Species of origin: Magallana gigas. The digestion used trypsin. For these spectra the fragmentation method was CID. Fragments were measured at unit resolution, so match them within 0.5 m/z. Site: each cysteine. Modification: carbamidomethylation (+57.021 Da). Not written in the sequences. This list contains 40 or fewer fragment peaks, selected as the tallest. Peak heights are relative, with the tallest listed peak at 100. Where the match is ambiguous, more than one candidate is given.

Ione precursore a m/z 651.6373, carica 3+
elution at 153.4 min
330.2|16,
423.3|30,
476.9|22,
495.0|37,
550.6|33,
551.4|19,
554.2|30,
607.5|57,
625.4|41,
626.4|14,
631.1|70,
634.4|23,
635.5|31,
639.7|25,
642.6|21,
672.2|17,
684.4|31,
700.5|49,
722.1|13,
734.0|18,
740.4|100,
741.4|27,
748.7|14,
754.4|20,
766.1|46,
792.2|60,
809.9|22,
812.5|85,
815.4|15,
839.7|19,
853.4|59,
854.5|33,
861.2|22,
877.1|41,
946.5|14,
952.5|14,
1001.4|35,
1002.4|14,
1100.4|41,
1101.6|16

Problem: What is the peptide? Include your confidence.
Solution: SLEPEQMGEVLDAMFEK (very strong, 99%)

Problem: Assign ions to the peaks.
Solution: b3 at 330.2, y3 at 423.3, y8²⁺ at 476.9, b10²⁺ at 550.6, y4 at 554.2, b11²⁺ at 607.5, y5 at 625.4, y5 isotope at 626.4, y11²⁺ at 635.5, b6 at 684.4, b13²⁺ at 700.5, y6 at 740.4, y6 isotope at 741.4, b14²⁺ at 766.1, y14²⁺ at 812.5, b7 at 815.4, b15²⁺ at 839.7, y7 at 853.4, y7 isotope at 854.5, y15²⁺ at 877.1, y8 at 952.5, b9 at 1001.4, b9 isotope at 1002.4, b10 at 1100.4, b10 isotope at 1101.6

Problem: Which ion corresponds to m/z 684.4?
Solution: Assignment for m/z 684.4: b6, i.e. the first 6 residues (SLEPEQ), charge 1+.